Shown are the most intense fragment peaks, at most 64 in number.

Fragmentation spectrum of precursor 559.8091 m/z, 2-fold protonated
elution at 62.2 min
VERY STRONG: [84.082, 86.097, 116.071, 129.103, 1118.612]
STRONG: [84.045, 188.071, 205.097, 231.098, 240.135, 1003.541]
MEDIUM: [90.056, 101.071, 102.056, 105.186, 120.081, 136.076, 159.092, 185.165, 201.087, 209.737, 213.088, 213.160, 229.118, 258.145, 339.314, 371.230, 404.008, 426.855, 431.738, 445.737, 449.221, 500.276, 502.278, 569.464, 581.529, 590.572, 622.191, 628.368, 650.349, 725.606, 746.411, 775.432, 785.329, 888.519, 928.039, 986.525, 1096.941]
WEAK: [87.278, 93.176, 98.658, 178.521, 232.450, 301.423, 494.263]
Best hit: KEIEKFLDP [99%]
PTMs: none; Molecular formula: C52H83N11O16; Calculated monoisotopic mass: 1117.6019 Da; Error: +1.5 ppm; Share of listed intensity explained: 59%; Bonds covered: 7 of 8; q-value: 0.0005
Fragment assignments: y1 at 116.07, imm(K-NH3) at 84.08, imm(L/I) at 86.10, precursor at 1118.61, y2 at 231.10, b8 at 1003.54, imm(E-H2O) at 84.05, b2-H2O at 240.14, imm(E) at 102.06, b8(2+) at 502.28, b8-NH3 at 986.53, b3 at 371.23, b6 at 775.43, b4 at 500.28, imm(F) at 120.08, b2 at 258.15, b7 at 888.52, y2-H2O at 213.09, b5 at 628.37

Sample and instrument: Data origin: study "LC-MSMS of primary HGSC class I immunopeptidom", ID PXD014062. The sample comes from Homo sapiens. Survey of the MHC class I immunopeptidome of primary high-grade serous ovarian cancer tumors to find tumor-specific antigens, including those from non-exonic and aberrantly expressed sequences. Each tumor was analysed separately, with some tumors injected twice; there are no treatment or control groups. The sample: material: ovarian tumor tissue; clinical group: high-grade serous ovarian carcinoma; extract: MHC class I immunoprecipitated peptides (W6/32). These peptides were analyzed without prior protease digestion. MS used: Q Exactive HF.